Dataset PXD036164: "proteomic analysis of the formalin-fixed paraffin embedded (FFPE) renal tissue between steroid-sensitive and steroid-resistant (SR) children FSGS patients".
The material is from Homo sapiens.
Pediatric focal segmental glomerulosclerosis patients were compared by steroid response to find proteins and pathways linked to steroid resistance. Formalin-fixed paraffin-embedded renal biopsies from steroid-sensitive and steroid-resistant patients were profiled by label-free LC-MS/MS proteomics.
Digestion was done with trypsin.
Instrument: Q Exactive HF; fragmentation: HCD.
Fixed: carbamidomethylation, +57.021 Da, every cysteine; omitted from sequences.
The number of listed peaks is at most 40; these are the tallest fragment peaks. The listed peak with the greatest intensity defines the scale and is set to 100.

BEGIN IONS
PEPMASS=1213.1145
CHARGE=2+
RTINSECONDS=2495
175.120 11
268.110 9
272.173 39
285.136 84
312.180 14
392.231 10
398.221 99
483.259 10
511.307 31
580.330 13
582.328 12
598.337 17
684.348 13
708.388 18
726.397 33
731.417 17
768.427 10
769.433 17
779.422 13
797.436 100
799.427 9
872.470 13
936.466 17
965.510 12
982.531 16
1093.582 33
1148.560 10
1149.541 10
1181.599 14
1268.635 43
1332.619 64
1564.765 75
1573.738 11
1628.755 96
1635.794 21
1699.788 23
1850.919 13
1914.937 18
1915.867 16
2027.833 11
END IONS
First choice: FHILSQAPAQPSPDM(ox)FQLEPR
Match confidence: firm
Modified residues: oxidation on M15
Molecular formula: C109H165N29O32S
Theoretical neutral mass: 2424.1896 Da
Error: +10.2 ppm
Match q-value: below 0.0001
Protein: Cadherin-16 (CDH16, O75309)
Protein positions: 165-185
Taxon: Homo sapiens
Stretches of unproven order: F1-H2, P8-Q10, P11-D14, M15-E19
Peak identities:
- y1, 175.120
- y2, 272.173
- y7, 936.466
- y11, 1332.619
- b2, 285.136
- b3, 398.221
- b4, 511.307
- b5, 598.337
- b6, 726.397
- b7, 797.436
- b10, 1093.582
- y7-64, 872.470
- y11-64, 1268.635
- y17-64, 1850.919
- b5-18, 580.330
- b6-18, 708.388
- b7-18, 779.422